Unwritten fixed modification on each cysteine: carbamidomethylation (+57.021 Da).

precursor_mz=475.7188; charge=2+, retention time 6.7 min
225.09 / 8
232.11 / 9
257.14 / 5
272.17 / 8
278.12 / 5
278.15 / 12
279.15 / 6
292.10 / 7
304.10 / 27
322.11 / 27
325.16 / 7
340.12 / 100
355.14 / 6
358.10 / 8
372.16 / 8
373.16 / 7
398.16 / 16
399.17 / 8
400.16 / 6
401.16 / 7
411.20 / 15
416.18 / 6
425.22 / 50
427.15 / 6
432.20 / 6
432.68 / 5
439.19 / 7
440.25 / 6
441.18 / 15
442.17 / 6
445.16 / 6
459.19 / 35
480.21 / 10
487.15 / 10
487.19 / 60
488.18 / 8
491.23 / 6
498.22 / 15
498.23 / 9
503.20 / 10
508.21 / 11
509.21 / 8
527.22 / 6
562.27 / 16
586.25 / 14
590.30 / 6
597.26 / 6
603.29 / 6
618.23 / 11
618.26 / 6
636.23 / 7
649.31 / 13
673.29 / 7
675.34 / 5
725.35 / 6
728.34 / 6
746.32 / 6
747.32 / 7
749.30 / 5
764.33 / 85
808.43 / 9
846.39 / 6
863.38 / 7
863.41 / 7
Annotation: y2 at 278.15; internal-DSH-H2O at 322.11; y5++ at 325.16; internal-DSH at 340.12; internal-SHF at 372.16; y3 at 425.22; y7++ at 432.20; internal-VDSH at 439.19; internal-DSHF at 487.19; internal-SHFM at 503.20; b5-H2O at 508.21; y4 at 562.27; y5 at 649.31; b6 at 673.29; y6-H2O at 746.32; y6-NH3 at 747.32; y6 at 764.33; y7-NH3 at 846.39; y7 at 863.41
Best hit: SVDSHFMK
Confidence in the match: confident
Chemical formula: C41H63N11O13S | Theoretical neutral mass: 949.4328 Da | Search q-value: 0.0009 | Specificity: one end was not made by the enzyme

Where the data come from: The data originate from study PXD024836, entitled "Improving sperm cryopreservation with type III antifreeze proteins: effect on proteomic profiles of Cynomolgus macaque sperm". Experimental condition: organism: Macaca fascicularis; material: sperm. Proteolytic enzyme: trypsin. Instrument used: timsTOF Pro.